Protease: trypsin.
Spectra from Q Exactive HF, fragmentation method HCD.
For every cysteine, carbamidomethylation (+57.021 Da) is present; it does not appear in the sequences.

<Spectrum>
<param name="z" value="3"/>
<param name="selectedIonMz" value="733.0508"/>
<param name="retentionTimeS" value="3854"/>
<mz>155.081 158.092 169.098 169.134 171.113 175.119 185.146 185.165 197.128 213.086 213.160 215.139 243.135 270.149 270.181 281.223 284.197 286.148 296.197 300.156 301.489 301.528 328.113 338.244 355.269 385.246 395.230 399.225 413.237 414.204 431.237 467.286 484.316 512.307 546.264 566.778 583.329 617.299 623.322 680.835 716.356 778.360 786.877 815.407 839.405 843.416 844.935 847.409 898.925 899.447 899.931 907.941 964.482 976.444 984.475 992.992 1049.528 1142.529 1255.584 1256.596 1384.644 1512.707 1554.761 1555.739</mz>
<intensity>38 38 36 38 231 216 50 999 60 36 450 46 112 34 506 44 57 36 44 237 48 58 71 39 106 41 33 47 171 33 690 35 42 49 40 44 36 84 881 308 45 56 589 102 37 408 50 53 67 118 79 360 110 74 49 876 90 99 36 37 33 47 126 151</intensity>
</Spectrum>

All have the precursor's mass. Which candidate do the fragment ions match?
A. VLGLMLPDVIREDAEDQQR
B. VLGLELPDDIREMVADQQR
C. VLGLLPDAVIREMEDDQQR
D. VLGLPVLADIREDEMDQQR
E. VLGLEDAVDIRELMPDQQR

VLGLELPDDIREMVADQQR, option B. b and y ion matches: 9 for A, 18 for B, 9 for C, 9 for D and 11 for E.

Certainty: 99%
Peak labels: y1-NH3 = 158.09, internal LG = 171.11, y1 = 175.12, a2 = 185.17, internal PD = 213.09, b2 = 213.16, internal LE-CO = 215.14, internal LE = 243.14, b3 = 270.18, internal LGL = 284.20, y2-NH3 = 286.15, internal GLE = 300.16, internal PDD = 328.11, internal LGLE = 413.24, y3-NH3 = 414.20, y3 = 431.24, a5 = 484.32, b5 = 512.31, y4 = 546.26, y9++ = 566.78, y5 = 617.30, y10++ = 623.32, y11++ = 680.84, y13-NH3++ = 778.36, y13++ = 786.88, y14++ = 843.42, y7 = 847.41, y15-H2O++ = 898.93, y15++ = 907.94, y16++ = 964.48, y8 = 976.44, y17-NH3++ = 984.48, y17++ = 992.99, y18++ = 1049.53